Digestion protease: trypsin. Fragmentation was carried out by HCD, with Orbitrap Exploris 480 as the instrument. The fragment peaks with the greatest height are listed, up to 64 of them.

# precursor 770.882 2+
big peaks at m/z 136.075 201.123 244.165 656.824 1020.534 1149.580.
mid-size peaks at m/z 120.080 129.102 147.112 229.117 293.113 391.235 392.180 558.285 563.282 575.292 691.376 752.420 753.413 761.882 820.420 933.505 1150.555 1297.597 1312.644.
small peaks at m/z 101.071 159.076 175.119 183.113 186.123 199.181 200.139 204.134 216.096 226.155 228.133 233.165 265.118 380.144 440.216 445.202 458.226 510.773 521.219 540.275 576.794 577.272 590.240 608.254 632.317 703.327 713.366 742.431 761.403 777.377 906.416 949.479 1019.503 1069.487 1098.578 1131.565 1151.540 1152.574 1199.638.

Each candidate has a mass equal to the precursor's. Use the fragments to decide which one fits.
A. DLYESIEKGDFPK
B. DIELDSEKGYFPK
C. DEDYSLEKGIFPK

Candidate A. Matching b and y ions: 19 for A, 8 for B and 5 for C.

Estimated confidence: 99%
Peak identities: 147.11: y1+ | 244.17: y2+ | 391.24: y3+ | 563.28: y5+ | 691.38: y6+ | 820.42: y7+ | 933.51: y8+ | 1020.53: y9+ | 510.77: y9++ | 1149.58: y10+ | 575.29: y10++ | 1312.64: y11+ | 656.82: y11++ | 713.37: y12++ | 229.12: b2+ | 392.18: b3+ | 521.22: b4+ | 608.25: b5+ | 1297.60: b11+ | 129.10: y1-H2O+ | 226.16: y2-H2O+ | 1131.57: y10-H2O+ | 590.24: b5-H2O+ | 703.33: b6-H2O+ | 201.12: a2+ | 761.88: parent-H2O++ | 186.12: int(KG) | 265.12: int(YE-CO) | 293.11: int(YE) | 380.14: int(YES) | 120.08: F immonium | 136.08: Y immonium